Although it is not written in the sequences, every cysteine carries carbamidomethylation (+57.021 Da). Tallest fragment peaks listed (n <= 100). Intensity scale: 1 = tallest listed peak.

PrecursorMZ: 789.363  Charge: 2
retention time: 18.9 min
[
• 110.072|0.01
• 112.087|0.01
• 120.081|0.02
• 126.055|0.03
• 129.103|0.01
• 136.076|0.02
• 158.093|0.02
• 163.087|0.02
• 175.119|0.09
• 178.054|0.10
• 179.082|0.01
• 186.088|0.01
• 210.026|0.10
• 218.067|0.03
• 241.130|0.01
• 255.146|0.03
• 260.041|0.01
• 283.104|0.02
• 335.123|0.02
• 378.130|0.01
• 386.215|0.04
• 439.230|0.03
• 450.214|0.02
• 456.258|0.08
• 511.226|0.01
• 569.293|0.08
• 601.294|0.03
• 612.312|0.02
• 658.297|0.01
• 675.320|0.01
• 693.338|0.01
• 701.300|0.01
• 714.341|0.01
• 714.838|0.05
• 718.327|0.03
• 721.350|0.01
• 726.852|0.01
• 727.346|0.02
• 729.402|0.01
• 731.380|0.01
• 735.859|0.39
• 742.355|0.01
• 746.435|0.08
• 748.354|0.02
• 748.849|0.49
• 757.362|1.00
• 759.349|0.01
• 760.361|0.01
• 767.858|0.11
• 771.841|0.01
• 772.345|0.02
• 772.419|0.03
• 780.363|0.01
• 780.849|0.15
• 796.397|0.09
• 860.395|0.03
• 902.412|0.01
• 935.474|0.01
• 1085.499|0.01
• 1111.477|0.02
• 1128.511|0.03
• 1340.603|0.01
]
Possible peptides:
#1 (+43.01)-FGEGQRPSPEQM(+15.99)R | 0.35
#2 something unlisted | 0.65
Precursor neutral mass: 1576.711 Da
Ions assigned: 112.087 (Imm-R-NH3), 120.081 (Imm-F), 158.093 (y(1)-NH3), 163.087 (a(1)), 175.119 (y(1)), 386.215 (y(3)-CH4SO), 450.214 (y(3)), 569.293 (y(10)-CH4SO^2+), 601.294 (y(10)^2+), 612.312 (y(5)-CH4SO), 658.297 (y(5)-H2O), 701.300 (b(6)-NH3), 718.327 (b(6)), 757.362 (precursor-CH4SO^2+), 780.363 (precursor-H2O^2+), 780.849 (precursor-NH3^2+), 796.397 (y(7)-CH4SO), 860.395 (y(7)), 902.412 (b(8)), 1111.477 (b(10)-NH3), 1128.511 (b(10))

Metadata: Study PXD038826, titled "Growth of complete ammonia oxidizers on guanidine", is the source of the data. This sample is of Candidatus Nitrospira inopinata origin. The digestion used trypsin. Mass spectrometer: Q Exactive HF. Fragmentation method: HCD.